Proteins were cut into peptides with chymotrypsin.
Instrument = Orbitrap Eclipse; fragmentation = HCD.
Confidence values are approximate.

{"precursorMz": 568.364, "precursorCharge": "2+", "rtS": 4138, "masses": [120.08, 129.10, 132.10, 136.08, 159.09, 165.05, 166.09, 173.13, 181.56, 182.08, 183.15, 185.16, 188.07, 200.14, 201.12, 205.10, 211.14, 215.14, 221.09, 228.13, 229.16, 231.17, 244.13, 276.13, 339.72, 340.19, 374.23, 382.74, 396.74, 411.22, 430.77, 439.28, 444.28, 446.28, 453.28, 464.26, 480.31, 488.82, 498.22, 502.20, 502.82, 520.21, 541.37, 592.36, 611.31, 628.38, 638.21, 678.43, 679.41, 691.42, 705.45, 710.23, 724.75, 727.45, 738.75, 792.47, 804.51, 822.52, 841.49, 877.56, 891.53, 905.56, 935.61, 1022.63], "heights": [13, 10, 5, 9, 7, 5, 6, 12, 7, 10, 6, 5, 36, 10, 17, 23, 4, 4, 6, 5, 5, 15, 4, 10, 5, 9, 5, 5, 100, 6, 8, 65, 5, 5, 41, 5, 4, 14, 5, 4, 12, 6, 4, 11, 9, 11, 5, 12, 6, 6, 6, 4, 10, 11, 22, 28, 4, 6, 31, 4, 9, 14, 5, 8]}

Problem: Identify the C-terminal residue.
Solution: It is leucine or isoleucine (L/I).

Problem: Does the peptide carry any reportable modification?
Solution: No.

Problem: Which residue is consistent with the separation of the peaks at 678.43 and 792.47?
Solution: Between the peaks lies a gap of 114.04, matching asparagine (N), for which the residue mass is 114.04.

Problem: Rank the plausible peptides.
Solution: {"ISIKVHNIVL": "almost certain"}

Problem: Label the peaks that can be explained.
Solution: {"y1": 132.10, "y2": 231.17, "y7": 822.52, "y8": 935.61, "y9": 1022.63, "b2": 201.12, "b5": 541.37, "b6": 678.43, "b6 2+": 339.72, "b7": 792.47, "b7 2+": 396.74, "b8": 905.56, "b8 2+": 453.28, "b9 2+": 502.82, "b8-H2O 2+": 444.28, "a2": 173.13, "a8": 877.56, "internal VHNI": 464.26}

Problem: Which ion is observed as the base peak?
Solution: The annotation at m/z 396.74 is b7 2+, which stands for the first 7 residues (ISIKVHN), charge 2+.

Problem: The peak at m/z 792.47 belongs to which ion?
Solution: Ion b7 is the peak at m/z 792.47: the first 7 residues (ISIKVHN), charge 1+.

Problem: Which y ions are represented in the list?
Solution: y1, y2, y7, y8 and y9.